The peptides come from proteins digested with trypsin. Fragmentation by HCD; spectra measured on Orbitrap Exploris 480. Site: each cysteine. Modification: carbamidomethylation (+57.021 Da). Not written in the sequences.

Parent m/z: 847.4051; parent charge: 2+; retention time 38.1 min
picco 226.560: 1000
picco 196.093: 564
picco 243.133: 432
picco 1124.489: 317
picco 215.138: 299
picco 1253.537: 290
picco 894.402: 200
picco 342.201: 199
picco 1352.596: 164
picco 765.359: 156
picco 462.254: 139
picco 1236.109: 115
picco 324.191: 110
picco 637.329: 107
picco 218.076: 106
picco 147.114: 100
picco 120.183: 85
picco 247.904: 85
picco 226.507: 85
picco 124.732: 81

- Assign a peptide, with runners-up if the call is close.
  ELVVETEESSESVEK
Estimated confidence: high

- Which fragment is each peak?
  147.114 y1, 215.138 a2, 243.133 b2, 324.191 b3-H2O, 342.201 b3, 462.254 y4, 765.359 y7, 894.402 y8, 1124.489 y10, 1253.537 y11, 1352.596 y12

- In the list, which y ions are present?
  y1, y4, y7, y8, y10, y11 and y12.

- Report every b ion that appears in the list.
  b2 and b3.

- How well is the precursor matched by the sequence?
  The calculated m/z comes out at 847.4044, for an error of +0.9 ppm.

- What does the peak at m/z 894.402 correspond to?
  The peak at m/z 894.402 is the ion y8, which here means the last 8 residues (ESSESVEK), charge 1+.